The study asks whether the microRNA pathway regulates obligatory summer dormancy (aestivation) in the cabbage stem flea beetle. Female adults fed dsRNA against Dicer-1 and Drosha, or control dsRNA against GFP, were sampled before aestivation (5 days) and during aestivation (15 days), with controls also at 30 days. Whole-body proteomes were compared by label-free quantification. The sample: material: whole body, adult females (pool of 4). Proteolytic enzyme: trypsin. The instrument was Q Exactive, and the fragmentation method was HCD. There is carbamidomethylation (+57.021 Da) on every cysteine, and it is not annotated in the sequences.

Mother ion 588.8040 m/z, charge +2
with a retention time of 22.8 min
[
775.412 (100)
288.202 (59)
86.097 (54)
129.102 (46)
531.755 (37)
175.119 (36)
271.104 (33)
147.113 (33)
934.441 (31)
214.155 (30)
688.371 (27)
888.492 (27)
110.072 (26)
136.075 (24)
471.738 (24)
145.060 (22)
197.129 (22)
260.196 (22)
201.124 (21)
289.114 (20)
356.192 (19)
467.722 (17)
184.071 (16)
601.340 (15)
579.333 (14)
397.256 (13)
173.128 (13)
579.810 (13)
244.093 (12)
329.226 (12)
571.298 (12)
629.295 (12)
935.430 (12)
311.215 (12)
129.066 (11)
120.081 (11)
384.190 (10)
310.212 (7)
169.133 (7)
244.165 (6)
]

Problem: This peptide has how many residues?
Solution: Number of residues: 12.

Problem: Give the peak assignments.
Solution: 147.113 -> y1, 260.196 -> y2, 397.256 -> y3, 601.340 -> y5, 688.371 -> y6, 775.412 -> y7, 888.492 -> y8, 145.060 -> b2, 289.114 -> b4, 129.102 -> y1-H2O, 184.071 -> b3-H2O, 271.104 -> b4-H2O, 384.190 -> b5-H2O, 173.128 -> internal SI-CO, 201.124 -> internal SI, 86.097 -> imm. L/I, 110.072 -> imm. H, 120.081 -> imm. F

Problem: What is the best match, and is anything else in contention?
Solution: GSGSISSGFHLK (secure)

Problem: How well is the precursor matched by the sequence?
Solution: Theory gives m/z 588.8040; the error is then 0.0 ppm.

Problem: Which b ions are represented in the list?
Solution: b2 and b4.